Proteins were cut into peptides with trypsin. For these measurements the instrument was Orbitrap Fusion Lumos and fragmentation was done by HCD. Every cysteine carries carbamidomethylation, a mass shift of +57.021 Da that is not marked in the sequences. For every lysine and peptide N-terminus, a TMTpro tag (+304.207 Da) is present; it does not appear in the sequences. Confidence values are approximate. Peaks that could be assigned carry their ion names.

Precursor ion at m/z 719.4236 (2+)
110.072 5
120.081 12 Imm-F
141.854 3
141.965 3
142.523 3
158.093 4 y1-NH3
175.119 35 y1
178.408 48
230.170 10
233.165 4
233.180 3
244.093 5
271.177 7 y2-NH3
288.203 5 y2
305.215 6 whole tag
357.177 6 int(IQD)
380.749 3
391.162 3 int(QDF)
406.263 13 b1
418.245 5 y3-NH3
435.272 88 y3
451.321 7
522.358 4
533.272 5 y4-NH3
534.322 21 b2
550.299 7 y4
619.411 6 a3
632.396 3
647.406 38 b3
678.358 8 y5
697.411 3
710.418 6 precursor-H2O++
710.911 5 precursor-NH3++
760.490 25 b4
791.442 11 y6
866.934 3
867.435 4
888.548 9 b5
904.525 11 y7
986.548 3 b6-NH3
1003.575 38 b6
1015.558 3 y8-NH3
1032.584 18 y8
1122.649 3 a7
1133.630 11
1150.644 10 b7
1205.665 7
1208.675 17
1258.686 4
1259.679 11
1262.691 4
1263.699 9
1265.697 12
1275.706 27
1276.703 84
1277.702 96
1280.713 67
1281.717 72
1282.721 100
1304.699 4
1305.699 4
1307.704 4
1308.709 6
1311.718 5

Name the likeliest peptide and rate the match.
TQIIQDFLR - 99%

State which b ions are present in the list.
b1, b2, b3, b4, b5, b6 and b7.